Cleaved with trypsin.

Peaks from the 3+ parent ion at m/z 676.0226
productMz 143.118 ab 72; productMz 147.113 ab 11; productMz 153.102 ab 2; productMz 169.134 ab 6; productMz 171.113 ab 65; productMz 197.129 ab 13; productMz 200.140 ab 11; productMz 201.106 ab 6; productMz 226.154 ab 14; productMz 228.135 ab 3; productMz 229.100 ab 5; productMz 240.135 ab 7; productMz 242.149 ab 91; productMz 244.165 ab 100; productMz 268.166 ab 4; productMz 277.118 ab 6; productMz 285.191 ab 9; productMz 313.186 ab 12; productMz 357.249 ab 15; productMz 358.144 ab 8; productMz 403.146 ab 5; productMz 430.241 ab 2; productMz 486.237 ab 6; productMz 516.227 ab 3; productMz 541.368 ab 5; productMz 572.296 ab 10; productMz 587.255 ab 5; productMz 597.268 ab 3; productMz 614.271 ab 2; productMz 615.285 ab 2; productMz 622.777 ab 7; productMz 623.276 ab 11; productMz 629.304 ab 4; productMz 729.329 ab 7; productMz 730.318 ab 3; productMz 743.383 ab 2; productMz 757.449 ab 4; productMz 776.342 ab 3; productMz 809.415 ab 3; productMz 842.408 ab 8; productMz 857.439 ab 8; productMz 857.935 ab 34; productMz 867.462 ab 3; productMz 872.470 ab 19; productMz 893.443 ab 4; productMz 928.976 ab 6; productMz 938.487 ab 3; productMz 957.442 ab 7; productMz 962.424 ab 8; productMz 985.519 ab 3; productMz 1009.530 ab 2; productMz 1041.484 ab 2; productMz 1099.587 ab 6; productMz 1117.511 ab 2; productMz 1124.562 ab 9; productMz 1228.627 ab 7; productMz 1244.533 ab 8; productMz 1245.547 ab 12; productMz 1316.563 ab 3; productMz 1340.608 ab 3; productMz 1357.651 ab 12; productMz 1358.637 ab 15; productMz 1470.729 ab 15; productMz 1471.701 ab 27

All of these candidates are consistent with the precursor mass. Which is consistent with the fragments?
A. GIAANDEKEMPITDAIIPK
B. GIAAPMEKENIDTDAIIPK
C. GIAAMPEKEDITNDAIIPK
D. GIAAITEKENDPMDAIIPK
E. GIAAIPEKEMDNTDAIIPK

(B)
Counting the matched b and y ions gives 9 for A, 14 for B, 11 for C, 8 for D and 9 for E.

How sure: secure, 99%
Interpreted peaks: 147.113 y1, 244.165 y2, 357.249 y3, 541.368 y5, 757.449 y7, 872.470 y8, 1099.587 y10, 1228.627 y11, 743.383 y13(2+), 857.439 y15(2+), 171.113 b2, 242.149 b3, 313.186 b4, 1041.484 b10, 226.154 y2-H2O, 153.102 b2-H2O, 143.118 a2, 285.191 a4, 200.140 internal NI-CO, 201.106 internal PM-CO, 228.135 internal NI, 229.100 internal PM, 240.135 internal AAP, 358.144 internal PME, 403.146 internal DTDA, 486.237 internal PMEK